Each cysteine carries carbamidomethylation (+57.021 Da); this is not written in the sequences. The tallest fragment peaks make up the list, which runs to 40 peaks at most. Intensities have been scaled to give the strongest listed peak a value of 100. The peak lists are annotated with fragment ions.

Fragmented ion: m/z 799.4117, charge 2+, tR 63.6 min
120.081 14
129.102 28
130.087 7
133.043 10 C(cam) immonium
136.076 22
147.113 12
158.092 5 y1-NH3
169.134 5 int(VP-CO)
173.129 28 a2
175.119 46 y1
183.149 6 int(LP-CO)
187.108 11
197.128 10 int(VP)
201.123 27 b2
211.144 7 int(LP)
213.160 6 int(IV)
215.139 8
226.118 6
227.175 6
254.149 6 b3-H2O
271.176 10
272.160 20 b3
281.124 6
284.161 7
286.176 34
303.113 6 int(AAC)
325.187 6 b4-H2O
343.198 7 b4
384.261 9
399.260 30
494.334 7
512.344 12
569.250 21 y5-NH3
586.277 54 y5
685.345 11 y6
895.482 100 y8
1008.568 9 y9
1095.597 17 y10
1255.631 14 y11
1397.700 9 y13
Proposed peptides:
  TVAACSLPIVPGPCR (prob. 0.99)
Mods: only the fixed ones | Chemical formula: C68H116N20O20S2 | Error: -1.7 ppm | Backbone bonds with an ion: 9 of 14 | Precursor neutral mass: 1596.809 Da | Stretches of unproven order: T1-V2, P8-I9, P11-C14

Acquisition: Protein cleavage by trypsin. The instrument in this experiment was Q Exactive.